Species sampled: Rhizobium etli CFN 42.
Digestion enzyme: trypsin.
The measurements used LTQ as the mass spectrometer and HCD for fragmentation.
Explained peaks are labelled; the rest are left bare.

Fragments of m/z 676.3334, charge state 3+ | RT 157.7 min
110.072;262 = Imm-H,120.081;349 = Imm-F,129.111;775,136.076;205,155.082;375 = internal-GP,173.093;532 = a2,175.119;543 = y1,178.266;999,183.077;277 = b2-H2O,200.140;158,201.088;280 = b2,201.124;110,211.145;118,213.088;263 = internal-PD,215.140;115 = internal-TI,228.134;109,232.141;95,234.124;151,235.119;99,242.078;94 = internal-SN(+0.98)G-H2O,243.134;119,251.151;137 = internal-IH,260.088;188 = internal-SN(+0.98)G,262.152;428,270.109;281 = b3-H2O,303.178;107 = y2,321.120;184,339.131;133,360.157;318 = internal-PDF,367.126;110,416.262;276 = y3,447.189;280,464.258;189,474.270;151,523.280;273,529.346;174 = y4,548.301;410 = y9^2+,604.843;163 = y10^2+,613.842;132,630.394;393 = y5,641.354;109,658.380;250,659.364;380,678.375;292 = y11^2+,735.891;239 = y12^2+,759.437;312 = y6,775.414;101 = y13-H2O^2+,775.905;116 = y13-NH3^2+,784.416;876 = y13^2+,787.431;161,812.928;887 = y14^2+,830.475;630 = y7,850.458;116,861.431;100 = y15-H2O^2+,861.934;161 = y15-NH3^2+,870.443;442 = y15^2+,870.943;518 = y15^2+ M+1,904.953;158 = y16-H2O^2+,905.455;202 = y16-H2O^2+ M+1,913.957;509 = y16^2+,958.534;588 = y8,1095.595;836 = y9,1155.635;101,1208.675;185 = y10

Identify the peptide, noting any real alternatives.
- EASN(+0.98)GPDFIHQAETILQR	high, 99%

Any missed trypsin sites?
Missed sites: 0.

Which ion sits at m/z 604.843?
m/z 604.843 = y10^2+; the last 10 residues (IHQAETILQR), charge 2+.

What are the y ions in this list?
y1, y2, y3, y4, y5, y6, y7, y8, y9, y10, y11, y12, y13, y14, y15 and y16.

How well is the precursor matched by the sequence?
Against the calculated m/z of 676.3325, the error is +1.4 ppm.